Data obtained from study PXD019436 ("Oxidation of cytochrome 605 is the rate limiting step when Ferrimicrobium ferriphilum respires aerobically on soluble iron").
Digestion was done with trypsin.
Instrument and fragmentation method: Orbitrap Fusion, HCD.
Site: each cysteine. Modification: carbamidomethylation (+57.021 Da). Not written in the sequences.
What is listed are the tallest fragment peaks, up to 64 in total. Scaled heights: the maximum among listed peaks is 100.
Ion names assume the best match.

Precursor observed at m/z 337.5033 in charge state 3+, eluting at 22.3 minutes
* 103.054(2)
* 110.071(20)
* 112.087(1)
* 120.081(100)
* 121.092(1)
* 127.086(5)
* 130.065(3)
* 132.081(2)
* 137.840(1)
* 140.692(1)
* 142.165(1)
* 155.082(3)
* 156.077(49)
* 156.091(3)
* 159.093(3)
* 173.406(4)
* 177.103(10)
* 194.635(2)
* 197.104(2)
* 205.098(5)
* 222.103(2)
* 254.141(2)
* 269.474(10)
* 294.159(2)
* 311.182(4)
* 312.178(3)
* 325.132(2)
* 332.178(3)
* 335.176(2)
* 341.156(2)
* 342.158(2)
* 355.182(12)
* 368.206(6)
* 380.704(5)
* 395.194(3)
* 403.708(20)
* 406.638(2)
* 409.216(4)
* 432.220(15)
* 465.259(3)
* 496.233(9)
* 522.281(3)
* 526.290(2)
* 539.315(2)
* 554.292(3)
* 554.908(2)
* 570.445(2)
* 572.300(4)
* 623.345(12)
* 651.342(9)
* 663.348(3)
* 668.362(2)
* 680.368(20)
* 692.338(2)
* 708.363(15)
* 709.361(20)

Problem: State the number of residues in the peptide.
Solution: Residues: 9.

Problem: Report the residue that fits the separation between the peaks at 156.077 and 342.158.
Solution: The observed gap, 186.081, agrees with the residue mass of tryptophan (W), 186.079.

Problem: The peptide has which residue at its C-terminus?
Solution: It is histidine (H).

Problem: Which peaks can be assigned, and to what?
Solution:
  156.077 y1 +H
  342.158 y2 +W
  496.233 y4 +PG
  709.361 y6 +GR
  355.182 y6 2+
  403.708 y7 2+ +P
  269.474 y7 3+
  432.220 y8 2+ +G
  205.098 b2 +FG
  335.176 b7 2+
  395.194 y7-NH3 2+
  651.342 b7-H2O
  177.103 a2
  127.086 internal-GP-CO
  155.082 internal-GP
  311.182 internal-PGR
  368.206 internal-GPGR
  465.259 internal-PGRPG
  110.071 H immonium
  112.087 R-NH3 immonium
  120.081 F immonium
  159.093 W immonium

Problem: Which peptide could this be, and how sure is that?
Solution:
1. FGPGRPGWH: 99%